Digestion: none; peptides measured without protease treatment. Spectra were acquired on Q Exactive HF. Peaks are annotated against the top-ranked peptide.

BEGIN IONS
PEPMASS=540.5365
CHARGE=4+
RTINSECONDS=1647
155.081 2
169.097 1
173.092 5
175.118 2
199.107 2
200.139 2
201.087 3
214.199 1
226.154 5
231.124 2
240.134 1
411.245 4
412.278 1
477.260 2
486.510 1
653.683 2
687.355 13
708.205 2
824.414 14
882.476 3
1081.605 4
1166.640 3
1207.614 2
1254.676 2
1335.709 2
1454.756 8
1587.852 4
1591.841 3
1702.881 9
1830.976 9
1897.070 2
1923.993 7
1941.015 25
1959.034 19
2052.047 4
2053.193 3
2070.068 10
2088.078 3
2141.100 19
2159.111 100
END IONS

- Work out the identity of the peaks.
  175.12: y1 +R
411.25: y3 +HV
687.36: y5 +FE
824.41: y6 +H
1166.64: y9 +TLK
1587.85: y12 +RQH
1702.88: y13 +D
1830.98: y14 +K
1959.03: y15 +Q
653.68: y15 3+
2088.08: y16 +E
201.09: b2 +AE
1207.61: b10
1335.71: b11 +K
1941.02: y15-H2O
2070.07: y16-H2O
1454.76: b12-H2O
173.09: a2
2159.11: precursor

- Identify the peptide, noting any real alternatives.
  1) AEQKDRQHTLKHFEHVR, probability 0.99

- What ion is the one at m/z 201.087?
  You are looking at b2 at m/z 201.087, which corresponds to the first 2 residues (AE), charge 1+.

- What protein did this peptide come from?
  Amyloid-beta precursor protein (APP, P05067, Homo sapiens), residues 500 to 516.